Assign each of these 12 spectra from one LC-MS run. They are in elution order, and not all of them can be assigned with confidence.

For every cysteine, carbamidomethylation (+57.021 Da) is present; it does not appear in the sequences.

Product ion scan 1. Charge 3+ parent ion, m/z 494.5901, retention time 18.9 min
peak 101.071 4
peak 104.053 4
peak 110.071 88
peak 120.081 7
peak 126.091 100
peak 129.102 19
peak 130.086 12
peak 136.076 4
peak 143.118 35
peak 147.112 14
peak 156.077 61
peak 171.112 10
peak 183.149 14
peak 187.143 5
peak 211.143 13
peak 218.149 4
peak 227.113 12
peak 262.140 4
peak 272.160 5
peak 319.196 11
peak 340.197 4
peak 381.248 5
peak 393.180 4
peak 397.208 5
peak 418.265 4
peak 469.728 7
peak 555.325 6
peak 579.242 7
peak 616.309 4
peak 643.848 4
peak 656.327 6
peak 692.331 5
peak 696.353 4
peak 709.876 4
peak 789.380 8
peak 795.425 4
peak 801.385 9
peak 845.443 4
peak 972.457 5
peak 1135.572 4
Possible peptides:
1. K[Acetyl]PLYHGQFELAH (prob. 99%)
Interpreted peaks: 101.07: imm Q, 110.07: imm H, 120.08: imm F, 126.09: imm K(ac)-NH3, 136.08: imm Y, 143.12: a1, 156.08: y1, 183.15: internal-PL-CO, 211.14: internal-PL, 227.11: y2, 340.20: y3, 381.25: b3, 469.73: y8++, 616.31: y5, 656.33: y11++, 801.39: y7

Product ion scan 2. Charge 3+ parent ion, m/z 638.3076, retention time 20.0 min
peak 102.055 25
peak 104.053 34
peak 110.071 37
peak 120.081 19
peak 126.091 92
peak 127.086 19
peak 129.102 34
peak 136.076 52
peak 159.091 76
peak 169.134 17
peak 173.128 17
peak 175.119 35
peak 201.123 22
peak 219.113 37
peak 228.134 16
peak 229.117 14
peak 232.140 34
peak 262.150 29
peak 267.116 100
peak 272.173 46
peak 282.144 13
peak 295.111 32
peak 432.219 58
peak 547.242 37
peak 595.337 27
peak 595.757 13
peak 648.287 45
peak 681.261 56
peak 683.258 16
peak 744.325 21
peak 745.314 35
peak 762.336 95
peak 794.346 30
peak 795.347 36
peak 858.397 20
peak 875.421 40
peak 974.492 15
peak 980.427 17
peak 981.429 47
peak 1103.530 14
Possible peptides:
1. MYSGK[Carbamyl]TVEVLNTDAEGR (prob. 90%)
Interpreted peaks: 102.06: imm E, 104.05: imm M, 136.08: imm Y, 173.13: internal-TV-CO, 175.12: y1, 201.12: internal-TV, 228.13: internal-LN, 229.12: internal-VE, 232.14: y2, 267.12: a2, 295.11: b2, 432.22: y4, 547.24: y5, 744.33: y7-H2O, 745.31: y7-NH3, 762.34: y7, 858.40: y8-NH3, 875.42: y8, 974.49: y9, 1103.53: y10

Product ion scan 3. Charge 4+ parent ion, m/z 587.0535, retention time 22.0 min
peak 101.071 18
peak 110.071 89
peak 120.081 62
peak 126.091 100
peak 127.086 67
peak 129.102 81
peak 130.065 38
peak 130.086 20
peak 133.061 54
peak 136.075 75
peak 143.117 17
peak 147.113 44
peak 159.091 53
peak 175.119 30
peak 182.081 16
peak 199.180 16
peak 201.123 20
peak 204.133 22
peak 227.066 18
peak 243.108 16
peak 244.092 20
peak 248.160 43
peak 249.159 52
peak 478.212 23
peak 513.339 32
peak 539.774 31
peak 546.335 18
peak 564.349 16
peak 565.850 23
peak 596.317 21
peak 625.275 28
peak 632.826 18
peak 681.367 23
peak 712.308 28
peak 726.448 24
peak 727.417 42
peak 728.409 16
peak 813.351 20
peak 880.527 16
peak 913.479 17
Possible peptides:
1. VDKHSNLHFIIGK[Acetyl]TSFDDTK picked at isotope +1 (prob. 90%)
Interpreted peaks: 110.07: imm H, 120.08: imm F, 126.09: imm K(ac)-NH3, 129.10: y1-H2O, 130.09: y1-NH3, 143.12: imm K(ac), 147.11: y1, 248.16: y2, 478.21: y4, 539.77: b9++, 596.32: b10++, 625.28: y5, 681.37: b12++, 712.31: y6, 813.35: y7

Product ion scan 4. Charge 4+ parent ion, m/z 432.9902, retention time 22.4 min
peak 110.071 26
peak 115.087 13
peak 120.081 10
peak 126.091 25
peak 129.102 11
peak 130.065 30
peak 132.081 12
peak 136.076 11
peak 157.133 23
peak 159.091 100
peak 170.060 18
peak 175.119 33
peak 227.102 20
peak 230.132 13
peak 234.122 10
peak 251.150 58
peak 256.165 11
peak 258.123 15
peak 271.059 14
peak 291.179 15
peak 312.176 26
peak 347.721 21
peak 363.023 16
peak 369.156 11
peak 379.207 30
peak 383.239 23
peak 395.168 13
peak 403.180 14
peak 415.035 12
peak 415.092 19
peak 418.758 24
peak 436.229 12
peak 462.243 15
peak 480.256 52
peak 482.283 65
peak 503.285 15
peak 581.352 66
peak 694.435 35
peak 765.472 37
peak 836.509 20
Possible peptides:
1. LHQTPEWAALVK[Acetyl]HR picked at isotope +1 (prob. 99%)
Interpreted peaks: 110.07: imm H, 126.09: imm K(ac)-NH3, 159.09: imm W, 175.12: y1, 227.10: internal-PE, 251.15: b2, 256.17: internal-AAL, 258.12: internal-WA, 291.18: y4++, 312.18: y2, 347.72: y5++, 379.21: b3, 383.24: y6++, 418.76: y7++, 462.24: b4-H2O, 480.26: b4, 482.28: y3, 503.29: y8-NH3++, 581.35: y4, 694.44: y5, 765.47: y6, 836.51: y7

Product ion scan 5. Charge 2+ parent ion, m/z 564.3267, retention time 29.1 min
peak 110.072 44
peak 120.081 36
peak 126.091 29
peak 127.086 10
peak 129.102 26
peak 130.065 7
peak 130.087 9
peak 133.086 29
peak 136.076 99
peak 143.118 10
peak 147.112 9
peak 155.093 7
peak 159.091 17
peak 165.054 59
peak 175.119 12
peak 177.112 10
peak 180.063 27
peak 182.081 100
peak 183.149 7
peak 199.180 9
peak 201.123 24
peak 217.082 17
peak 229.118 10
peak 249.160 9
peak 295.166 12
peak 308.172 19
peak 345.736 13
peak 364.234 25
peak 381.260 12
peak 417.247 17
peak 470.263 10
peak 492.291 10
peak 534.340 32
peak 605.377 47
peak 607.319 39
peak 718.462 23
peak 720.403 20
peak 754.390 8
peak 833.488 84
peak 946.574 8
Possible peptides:
1. LLHK[Acetyl]ALDIY (prob. 99%)
Interpreted peaks: 110.07: imm H, 126.09: imm K(ac)-NH3, 136.08: imm Y, 143.12: imm K(ac), 182.08: y1, 199.18: a2, 201.12: internal-LD-CO, 229.12: internal-LD, 295.17: y2, 308.17: internal-HK[Acetyl], 364.23: b3, 417.25: b7++, 470.26: internal-K[Acetyl]ALD, 492.29: internal-LHK[Acetyl]A, 534.34: b4, 605.38: b5, 718.46: b6, 833.49: b7, 946.57: b8

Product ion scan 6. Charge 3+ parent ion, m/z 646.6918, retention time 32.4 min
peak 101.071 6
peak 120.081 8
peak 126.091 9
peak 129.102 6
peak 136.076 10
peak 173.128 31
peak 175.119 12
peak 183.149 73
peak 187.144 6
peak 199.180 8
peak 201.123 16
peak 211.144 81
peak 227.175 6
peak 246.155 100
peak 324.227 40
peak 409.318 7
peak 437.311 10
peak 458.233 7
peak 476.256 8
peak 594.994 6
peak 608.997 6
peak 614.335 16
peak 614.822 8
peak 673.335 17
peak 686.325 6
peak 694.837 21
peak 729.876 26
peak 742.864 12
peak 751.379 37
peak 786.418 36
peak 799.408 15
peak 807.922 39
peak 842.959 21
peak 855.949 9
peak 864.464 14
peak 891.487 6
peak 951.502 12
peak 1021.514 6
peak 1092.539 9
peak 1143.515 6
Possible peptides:
1. LPIILCINK[Carbamyl]TDRPDAR (prob. 80%)
2. anything else (prob. 20%)
Interpreted peaks: 175.12: y1, 183.15: a2, 199.18: internal-II-CO, 211.14: b2, 227.18: internal-II, 246.16: y2, 324.23: b3, 409.32: a4, 437.31: b4, 458.23: y4, 609.00: y15+++, 614.34: y5, 614.82: y10++, 686.33: y11-NH3++, 694.84: y11++, 742.86: y12-NH3++, 751.38: y12++, 799.41: y13-NH3++, 807.92: y13++, 855.95: y14-NH3++, 864.46: y14++

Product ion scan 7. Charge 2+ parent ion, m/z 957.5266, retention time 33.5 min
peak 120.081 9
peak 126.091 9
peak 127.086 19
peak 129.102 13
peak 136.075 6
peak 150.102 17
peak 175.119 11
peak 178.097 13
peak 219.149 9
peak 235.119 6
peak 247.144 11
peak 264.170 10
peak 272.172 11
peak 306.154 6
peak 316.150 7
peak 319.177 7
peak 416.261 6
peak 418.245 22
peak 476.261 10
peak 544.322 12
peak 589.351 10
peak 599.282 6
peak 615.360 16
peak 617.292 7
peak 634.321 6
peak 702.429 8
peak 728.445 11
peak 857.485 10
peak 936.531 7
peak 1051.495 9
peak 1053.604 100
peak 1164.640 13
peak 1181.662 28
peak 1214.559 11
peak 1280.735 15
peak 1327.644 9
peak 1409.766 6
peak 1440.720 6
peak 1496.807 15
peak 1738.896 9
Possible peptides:
1. VFK[Carbamyl]SEVQPVEIAGALQR (prob. 90%)
Interpreted peaks: 120.08: imm F, 175.12: y1, 219.15: a2, 247.14: b2, 316.15: internal-SEV, 319.18: internal-FK[Carbamyl], 416.26: y3, 418.25: b3, 544.32: y5, 615.36: y6, 617.29: b5-NH3, 634.32: b5, 728.45: y7, 857.49: y8, 1053.60: y10, 1164.64: y11-NH3, 1181.66: y11, 1280.74: y12, 1409.77: y13, 1496.81: y14

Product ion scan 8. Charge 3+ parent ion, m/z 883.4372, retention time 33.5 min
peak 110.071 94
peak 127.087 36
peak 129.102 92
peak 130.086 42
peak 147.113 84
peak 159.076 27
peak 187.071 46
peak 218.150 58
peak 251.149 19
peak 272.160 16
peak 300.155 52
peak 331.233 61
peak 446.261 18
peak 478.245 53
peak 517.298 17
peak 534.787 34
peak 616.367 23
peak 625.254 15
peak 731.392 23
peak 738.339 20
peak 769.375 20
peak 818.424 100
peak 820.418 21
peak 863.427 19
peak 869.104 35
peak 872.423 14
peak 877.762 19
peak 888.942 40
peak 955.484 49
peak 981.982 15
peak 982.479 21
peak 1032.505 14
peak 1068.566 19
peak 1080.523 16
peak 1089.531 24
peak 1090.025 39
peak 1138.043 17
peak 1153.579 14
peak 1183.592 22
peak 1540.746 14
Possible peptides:
1. DAIK[Carbamyl]NTWHVEEVDLHSDVADLAK (prob. 90%)
Interpreted peaks: 110.07: imm H, 129.10: y1-H2O, 130.09: y1-NH3, 147.11: y1, 159.08: a2, 187.07: b2, 218.15: y2, 251.15: internal-LH, 272.16: a3, 300.16: b3, 331.23: y3, 446.26: y4, 478.25: y9++, 517.30: y5, 534.79: y10++, 616.37: y6, 731.39: y7, 818.42: y8, 820.42: y15++, 872.42: b7, 877.76: p-NH3+++, 888.94: y16++, 955.48: y9, 981.98: y17++, 982.48: y17++ isotope, 1032.51: y18++, 1068.57: y10, 1080.52: y19-H2O++, 1089.53: y19++, 1090.03: y19++ isotope, 1183.59: y11, 1540.75: y14

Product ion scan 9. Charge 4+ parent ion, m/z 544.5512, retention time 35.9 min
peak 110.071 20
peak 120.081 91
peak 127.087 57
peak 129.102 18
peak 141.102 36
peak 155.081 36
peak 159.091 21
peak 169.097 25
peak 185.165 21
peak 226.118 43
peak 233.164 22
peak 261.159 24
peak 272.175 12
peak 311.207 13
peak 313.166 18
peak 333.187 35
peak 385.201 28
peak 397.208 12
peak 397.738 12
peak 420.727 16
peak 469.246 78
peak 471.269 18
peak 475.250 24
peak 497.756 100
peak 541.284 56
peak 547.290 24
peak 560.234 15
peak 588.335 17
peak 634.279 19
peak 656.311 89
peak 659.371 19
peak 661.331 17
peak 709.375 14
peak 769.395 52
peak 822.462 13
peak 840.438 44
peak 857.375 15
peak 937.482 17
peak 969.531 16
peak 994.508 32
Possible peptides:
1. LWK[Carbamyl]HTLFLVGPALDAHGTR (prob. 90%)
Interpreted peaks: 110.07: imm H, 120.08: imm F, 127.09: internal-GP-CO, 141.10: internal-PA-CO, 155.08: internal-GP, 159.09: imm W, 169.10: internal-PA, 226.12: internal-GPA, 233.16: internal-LF-CO, 261.16: internal-LF, 272.18: a2, 313.17: y9+++, 333.19: y3, 385.20: y7++, 397.21: internal-PALD, 469.25: y9++, 471.27: b3, 497.76: y10++, 541.28: y5, 547.29: y11++, 656.31: y6, 659.37: b11-H2O++, 709.38: b5, 769.40: y7, 822.46: b6, 840.44: y8, 937.48: y9, 969.53: b7, 994.51: y10

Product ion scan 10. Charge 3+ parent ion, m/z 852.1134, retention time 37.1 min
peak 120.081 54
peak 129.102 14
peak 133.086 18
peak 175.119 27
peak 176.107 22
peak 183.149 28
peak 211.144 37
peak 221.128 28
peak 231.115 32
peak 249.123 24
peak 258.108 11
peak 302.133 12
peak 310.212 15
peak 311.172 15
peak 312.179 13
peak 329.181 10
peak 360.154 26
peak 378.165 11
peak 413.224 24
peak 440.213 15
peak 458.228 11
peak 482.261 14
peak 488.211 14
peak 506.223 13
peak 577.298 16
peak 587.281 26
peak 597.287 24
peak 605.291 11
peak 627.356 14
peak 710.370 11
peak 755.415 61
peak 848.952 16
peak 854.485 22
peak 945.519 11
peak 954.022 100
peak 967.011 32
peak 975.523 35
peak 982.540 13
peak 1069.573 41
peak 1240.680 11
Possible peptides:
1. FTEAGVPIVGDDIK[Carbamyl]SQVGATITHR (prob. 90%)
Interpreted peaks: 120.08: imm F, 175.12: y1, 183.15: internal-PI-CO, 211.14: internal-PI, 221.13: a2, 231.12: b2-H2O, 249.12: b2, 258.11: internal-EAG, 302.13: internal-TEA, 310.21: internal-VPI, 312.18: y2, 329.18: internal-VGAT, 360.15: b3-H2O, 378.17: b3, 413.22: y3, 482.26: internal-PIVGD, 488.21: b5-H2O, 506.22: b5, 577.30: a6, 587.28: b6-H2O, 597.29: internal-PIVGDD, 605.29: b6, 627.36: y5, 755.42: y7, 854.49: y8, 967.01: y18-NH3++, 975.52: y18++, 982.54: y9, 1069.57: y10, 1240.68: y11

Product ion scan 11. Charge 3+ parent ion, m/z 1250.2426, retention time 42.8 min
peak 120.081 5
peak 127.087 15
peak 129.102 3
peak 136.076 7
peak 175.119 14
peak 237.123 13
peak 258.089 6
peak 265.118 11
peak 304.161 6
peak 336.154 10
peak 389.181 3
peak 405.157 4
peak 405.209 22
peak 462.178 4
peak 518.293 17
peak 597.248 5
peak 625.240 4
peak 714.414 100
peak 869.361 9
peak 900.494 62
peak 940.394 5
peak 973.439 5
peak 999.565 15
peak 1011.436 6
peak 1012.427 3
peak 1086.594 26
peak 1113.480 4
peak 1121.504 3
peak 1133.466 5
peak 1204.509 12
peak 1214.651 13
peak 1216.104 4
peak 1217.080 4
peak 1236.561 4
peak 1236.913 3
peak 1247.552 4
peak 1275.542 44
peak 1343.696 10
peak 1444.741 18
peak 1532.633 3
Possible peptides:
1. TYAAGGDVTHCAAPCFGYSFK[Acetyl]TEQSVWPVLTER picked at isotope +1 (prob. 99%)
Interpreted peaks: 120.08: imm F, 136.08: imm Y, 175.12: y1, 237.12: a2, 258.09: internal-PC, 265.12: b2, 304.16: y2, 336.15: b3, 389.18: b4-H2O, 405.16: internal-PCF, 405.21: y3, 462.18: internal-PCFG, 518.29: y4, 625.24: internal-PCFGY, 714.41: y6, 900.49: y7, 973.44: b10, 999.57: y8, 1086.59: y9, 1133.47: b11, 1204.51: b12, 1214.65: y10, 1247.55: a13, 1275.54: b13, 1343.70: y11, 1444.74: y12, 1532.63: b15

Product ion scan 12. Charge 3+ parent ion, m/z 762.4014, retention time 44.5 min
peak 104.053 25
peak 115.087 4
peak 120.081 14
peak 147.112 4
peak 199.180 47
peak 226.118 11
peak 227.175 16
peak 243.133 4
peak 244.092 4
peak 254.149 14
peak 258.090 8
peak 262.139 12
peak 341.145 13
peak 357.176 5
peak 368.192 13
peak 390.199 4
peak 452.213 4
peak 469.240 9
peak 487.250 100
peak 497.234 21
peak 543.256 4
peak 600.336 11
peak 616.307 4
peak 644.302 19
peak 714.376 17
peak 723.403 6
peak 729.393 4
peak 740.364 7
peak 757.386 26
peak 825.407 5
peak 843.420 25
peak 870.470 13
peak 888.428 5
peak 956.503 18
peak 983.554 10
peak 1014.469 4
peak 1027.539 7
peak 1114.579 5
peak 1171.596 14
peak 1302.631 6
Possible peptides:
1. LIPK[Formyl]NEFLMGSALENLPQDK (prob. 90%)
Interpreted peaks: 104.05: imm M, 120.08: imm F, 147.11: y1, 199.18: a2, 226.12: internal-PQ, 227.18: b2, 243.13: internal-LE, 244.09: internal-NE, 254.15: internal-PK[Formyl], 262.14: y2, 341.15: internal-PQD, 357.18: internal-LEN, 368.19: internal-PK[Formyl]N, 390.20: y3, 469.24: y4-H2O, 487.25: y4, 497.23: internal-PK[Formyl]NE, 600.34: y5, 644.30: internal-PK[Formyl]NEF, 714.38: y6, 723.40: b6, 757.39: internal-PK[Formyl]NEFL, 825.41: y7-H2O, 843.42: y7, 870.47: b7, 956.50: y8, 983.55: b8, 1027.54: y9, 1302.63: y12

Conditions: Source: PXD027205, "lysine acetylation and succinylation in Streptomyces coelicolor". Sample organism: Streptomyces coelicolor. Mycelium from TSB with 50 mM glucose was lysed in urea buffer with deacetylase inhibitors, TCA-precipitated and trypsin-digested. Acetyl- or succinyl-lysine peptides were enriched with antibody beads and run by nanoLC-MS/MS, data-dependent top 20, on a Q Exactive Orbitrap. Recorded for this sample: strain: M145; material: mycelium cells; medium: TSB with 50 mM glucose; time: log phase, 2 days. Digestion of the proteins employed trypsin. Data were collected with HCD fragmentation on Q Exactive HF-X.